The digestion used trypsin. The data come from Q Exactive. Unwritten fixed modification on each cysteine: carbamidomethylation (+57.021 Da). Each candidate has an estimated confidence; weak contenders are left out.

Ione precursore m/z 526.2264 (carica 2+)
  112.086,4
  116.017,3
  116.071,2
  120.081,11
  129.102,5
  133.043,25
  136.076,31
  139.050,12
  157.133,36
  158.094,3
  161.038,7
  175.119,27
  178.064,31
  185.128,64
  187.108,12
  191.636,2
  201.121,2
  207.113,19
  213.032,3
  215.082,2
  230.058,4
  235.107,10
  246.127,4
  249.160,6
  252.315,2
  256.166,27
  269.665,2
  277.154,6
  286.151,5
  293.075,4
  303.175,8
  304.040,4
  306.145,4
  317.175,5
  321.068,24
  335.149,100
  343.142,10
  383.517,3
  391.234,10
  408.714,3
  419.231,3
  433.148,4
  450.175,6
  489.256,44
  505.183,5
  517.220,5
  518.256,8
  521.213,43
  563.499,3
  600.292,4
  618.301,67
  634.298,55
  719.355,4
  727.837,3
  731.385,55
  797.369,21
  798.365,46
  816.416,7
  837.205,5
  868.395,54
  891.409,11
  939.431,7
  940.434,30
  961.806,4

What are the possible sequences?
CCIEWQR
Confidence: 99%

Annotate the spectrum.
immonium R-17 = 112.09 | a1 = 133.04 | y1-17 = 158.09 | y1 = 175.12 | y2-17 = 286.15 | a2 = 293.08 | y2 = 303.18 | b2 = 321.07 | y3 = 489.26 | precursor-18^2 = 517.22 | y4-18 = 600.29 | y4 = 618.30 | y5 = 731.39 | y6 = 891.41
Apparently also in the isolation window: LAAYIADCR [z=2] - b2 = 185.13 | b3 = 256.17 | y2 = 335.15 | b4 = 419.23 | y3 = 450.18 | y4 = 521.21 | y5 = 634.30 | y7 = 868.40 | y8 = 939.43